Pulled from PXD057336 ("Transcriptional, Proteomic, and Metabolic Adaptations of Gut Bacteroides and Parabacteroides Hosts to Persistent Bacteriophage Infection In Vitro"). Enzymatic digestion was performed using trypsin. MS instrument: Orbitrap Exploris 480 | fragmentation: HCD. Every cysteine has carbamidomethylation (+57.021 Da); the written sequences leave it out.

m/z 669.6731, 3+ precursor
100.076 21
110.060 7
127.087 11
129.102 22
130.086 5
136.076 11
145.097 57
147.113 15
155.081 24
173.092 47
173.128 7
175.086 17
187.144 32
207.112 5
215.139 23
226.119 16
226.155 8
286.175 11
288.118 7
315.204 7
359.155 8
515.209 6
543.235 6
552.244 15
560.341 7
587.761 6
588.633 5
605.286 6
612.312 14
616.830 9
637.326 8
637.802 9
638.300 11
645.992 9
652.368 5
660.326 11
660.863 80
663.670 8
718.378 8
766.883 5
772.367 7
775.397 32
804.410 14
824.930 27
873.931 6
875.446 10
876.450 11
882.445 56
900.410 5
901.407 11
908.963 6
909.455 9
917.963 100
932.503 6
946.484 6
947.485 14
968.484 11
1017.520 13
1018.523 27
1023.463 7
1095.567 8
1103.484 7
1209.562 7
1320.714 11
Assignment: ATADVNDPKYKEDQATLK [high]
Elemental formula: C86H139N23O32
Theoretical neutral mass: 2005.9956 Da
Precursor mass error: +0.9 ppm
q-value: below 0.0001
Order not fixed by the main ion series: P8-K9, E12-D13, Q14-L17
Ions assigned: 917.963 y16²⁺; 660.863 y11²⁺; 145.097 a2; 882.445 y15²⁺; 173.092 b2; 187.144 int TL-CO; 775.397 y13²⁺; 824.930 y14²⁺; 155.081 b2-H2O; 215.139 int TL; 129.102 y1-H2O; 226.119 b3-H2O; 147.113 y1; 612.312 y16³⁺; 804.410 y7; 968.484 y17²⁺; 286.175 int ATL; 1320.714 y11; 136.076 Imm-Y; 645.992 y17³⁺; 909.455 y16-NH3²⁺; 226.155 int PK; 718.378 y12²⁺; 1095.567 y9; 359.155 b4; 663.670 p-H2O³⁺; 560.341 y5; 288.118 int TAD; 908.963 y16-H2O²⁺; 932.503 y8; 873.931 y15-NH3²⁺; 766.883 y13-NH3²⁺; 130.086 y1-NH3; 588.633 y15³⁺